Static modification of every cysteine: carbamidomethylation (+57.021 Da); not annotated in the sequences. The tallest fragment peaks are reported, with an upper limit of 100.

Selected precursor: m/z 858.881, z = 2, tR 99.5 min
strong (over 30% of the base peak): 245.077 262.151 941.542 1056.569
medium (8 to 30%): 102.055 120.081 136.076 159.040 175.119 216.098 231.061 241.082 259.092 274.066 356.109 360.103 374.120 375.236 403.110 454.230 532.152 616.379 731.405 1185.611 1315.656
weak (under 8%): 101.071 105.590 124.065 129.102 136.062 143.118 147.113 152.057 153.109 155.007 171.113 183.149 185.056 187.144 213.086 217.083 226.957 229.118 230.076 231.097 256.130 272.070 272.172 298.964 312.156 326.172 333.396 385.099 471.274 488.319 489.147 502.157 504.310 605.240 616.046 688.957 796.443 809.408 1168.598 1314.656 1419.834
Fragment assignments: 175.119 y1 +R, 262.151 y2 +S, 375.236 y3 +I, 488.319 y4 +L, 616.379 y5 +Q, 731.405 y6 +D, 941.542 y8 +PL, 471.274 y8^2, 1056.569 y9 +D, 1185.611 y10 +E, 1314.656 y11 +E, 159.040 b1 +[Carbamyl]-D, 274.066 b2 +D, 403.110 b3 +E, 532.152 b4 +E, 385.099 b3-18, 213.086 internal DP, 217.083 internal DE-28, 229.118 internal LD, 231.097 internal EE-28, 241.082 internal EE-18, 245.077 internal DE, 259.092 internal EE, 326.172 internal DPL, 356.109 internal DEE-18, 374.120 internal DEE, 454.230 internal PLDQ, 101.071 Imm-Q, 102.055 Imm-E, 1315.656 y11 13C
Peptide candidates:
  [Carbamyl]-DDEEEDPLDQLISR, probability 99%
PTMs: carbamylation on the N-terminus
Chemical formula: C69H109N19O32
Intensity explained: 75%
Species: Homo sapiens

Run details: The sample was prepared from Homo sapiens. Metastatic castration resistant prostate cancer tissues obtained at rapid autopsy were profiled by phosphoproteomics and integrated with mutational and transcriptomic data to infer activated kinases and signaling networks per patient. Patient pathway profiles were compared with prostate cancer cell lines such as 22Rv1. Digestion enzyme: trypsin. How were the ions fragmented? By HCD.